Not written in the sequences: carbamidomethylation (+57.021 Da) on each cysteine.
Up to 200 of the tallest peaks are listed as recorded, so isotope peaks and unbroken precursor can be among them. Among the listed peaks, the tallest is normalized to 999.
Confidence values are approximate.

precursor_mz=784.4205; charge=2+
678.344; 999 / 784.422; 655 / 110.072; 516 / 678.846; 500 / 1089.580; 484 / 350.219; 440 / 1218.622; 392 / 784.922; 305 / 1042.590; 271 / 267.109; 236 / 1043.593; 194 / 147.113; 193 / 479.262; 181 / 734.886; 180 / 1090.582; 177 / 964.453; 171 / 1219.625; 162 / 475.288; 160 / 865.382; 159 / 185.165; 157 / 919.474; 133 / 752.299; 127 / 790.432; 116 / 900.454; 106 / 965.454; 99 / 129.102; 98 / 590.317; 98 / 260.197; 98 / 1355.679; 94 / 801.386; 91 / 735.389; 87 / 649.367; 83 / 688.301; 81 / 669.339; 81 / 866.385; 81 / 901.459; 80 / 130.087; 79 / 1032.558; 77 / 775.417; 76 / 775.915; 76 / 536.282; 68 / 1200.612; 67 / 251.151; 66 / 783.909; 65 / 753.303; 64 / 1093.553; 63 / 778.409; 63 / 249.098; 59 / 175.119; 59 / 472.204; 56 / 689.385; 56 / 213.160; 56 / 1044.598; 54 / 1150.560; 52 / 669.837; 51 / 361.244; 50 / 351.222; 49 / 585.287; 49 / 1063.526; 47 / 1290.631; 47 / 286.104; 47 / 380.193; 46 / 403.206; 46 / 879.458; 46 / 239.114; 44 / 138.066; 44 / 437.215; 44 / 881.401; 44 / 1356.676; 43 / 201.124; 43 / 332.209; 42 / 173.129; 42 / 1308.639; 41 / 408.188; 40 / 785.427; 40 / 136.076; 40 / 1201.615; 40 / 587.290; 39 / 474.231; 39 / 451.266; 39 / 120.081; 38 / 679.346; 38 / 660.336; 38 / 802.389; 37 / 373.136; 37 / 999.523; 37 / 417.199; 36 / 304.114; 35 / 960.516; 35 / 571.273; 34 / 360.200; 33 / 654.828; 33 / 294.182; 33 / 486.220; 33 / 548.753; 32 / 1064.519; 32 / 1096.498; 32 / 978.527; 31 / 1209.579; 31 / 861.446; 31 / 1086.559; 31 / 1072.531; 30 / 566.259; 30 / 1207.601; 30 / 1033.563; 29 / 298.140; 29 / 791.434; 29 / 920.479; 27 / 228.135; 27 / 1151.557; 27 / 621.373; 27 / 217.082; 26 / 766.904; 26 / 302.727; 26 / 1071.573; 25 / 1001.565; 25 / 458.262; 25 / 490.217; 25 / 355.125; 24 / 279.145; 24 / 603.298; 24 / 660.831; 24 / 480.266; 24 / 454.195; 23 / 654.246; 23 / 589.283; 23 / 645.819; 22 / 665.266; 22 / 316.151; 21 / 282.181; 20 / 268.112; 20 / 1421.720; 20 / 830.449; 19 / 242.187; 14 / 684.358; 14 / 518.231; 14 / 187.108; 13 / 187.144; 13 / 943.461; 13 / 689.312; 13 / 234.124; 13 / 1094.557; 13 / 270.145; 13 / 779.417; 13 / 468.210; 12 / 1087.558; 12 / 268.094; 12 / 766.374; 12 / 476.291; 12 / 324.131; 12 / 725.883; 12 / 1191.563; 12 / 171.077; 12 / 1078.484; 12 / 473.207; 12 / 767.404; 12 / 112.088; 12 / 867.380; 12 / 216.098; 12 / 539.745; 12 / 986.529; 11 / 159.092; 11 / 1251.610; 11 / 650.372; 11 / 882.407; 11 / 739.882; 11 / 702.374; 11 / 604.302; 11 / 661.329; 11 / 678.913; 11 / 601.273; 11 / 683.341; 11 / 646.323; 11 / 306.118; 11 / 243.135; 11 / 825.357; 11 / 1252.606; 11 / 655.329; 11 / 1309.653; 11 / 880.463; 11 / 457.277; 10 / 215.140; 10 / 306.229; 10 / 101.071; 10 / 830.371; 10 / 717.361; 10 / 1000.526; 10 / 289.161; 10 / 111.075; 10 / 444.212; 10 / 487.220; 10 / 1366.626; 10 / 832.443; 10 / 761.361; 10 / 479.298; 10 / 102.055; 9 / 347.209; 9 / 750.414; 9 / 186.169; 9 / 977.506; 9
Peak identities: y1 = 147.11 | y2 = 260.20 | y3 = 361.24 | y4 = 475.29 | y5 = 590.32 | y6 = 689.39 | y7 = 790.43 | y8 = 919.47 | y9 = 1032.56 | y10 = 1089.58 | y11 = 1218.62 | y12 = 1355.68 | y12 2+ = 678.34 | y13 2+ = 734.89 | b2 = 213.16 | b3 = 350.22 | b4 = 479.26 | b5 = 536.28 | b6 = 649.37 | b7 = 778.41 | b8 = 879.46 | b9 = 978.53 | b10 = 1093.55 | b11 = 1207.60 | b12 = 1308.64 | b12 2+ = 654.83 | b13 = 1421.72 | y1-H2O = 129.10 | y1-NH3 = 130.09 | y2-H2O = 242.19 | y4-H2O = 457.28 | y4-NH3 = 458.26 | y10-H2O = 1071.57 | y11-H2O = 1200.61 | y12-H2O 2+ = 669.34 | y13-H2O 2+ = 725.88 | b3-H2O = 332.21 | b8-H2O = 861.45 | b9-H2O = 960.52 | b12-H2O = 1290.63 | b12-H2O 2+ = 645.82 | a2 = 185.17 | a4 = 451.27 | a6 = 621.37 | a7 = 750.41 | prec-H2O 2+ = 775.42 | prec 2+ = 784.42 | int. TV-CO = 173.13 | int. TL-CO = 187.14 | int. TV = 201.12 | int. TL = 215.14 | int. NT = 216.10 | int. HE-CO = 239.11 | int. LE = 243.14 | int. HE-H2O = 249.10 | int. LH = 251.15 | int. HE = 267.11 | int. TVD-H2O = 298.14 | int. HEG-H2O = 306.12 | int. TVD = 316.15 | int. HEG = 324.13 | int. LHE = 380.19 | int. LHEG = 437.22 | int. DNTL = 444.21 | immonium E = 102.06 | immonium H = 110.07 | immonium H isotope = 111.08 | a2 isotope = 186.17 | int. HE isotope = 268.11 | b3 isotope = 351.22 | y4 isotope = 476.29 | b4 isotope = 480.27 | b12-H2O 2+ isotope = 646.32 | b6 isotope = 650.37 | b12 2+ isotope = 655.33 | y12-H2O 2+ isotope = 669.84 | y12 2+ isotope = 678.85 | y12 2+ 2nd isotope = 679.35 | y13 2+ isotope = 735.39 | prec-H2O 2+ isotope = 775.92 | b7 isotope = 779.42 | prec 2+ isotope = 784.92 | prec 2+ 2nd isotope = 785.43 | y7 isotope = 791.43 | b8 isotope = 880.46 | y8 isotope = 920.48 | y9 isotope = 1033.56 | y10 isotope = 1090.58 | b10 isotope = 1094.56 | y11-H2O isotope = 1201.62 | y11 isotope = 1219.63 | b12 isotope = 1309.65 | y12 isotope = 1356.68
Matches:
- VLHEGLETVDNTLK (confidence 0.99)
Chemical formula: C68H114N18O24
Source protein: BPI fold-containing family A member 2 (BPIFA2, Q96DR5)
Protein positions: 39-52
Measured neutral mass: 1566.826 Da
Order taken from the database: none

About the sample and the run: The specimen is from Homo sapiens. Sample conditions: material: saliva; clinical group: healthy; fraction: 3. The method of fragmentation was HCD.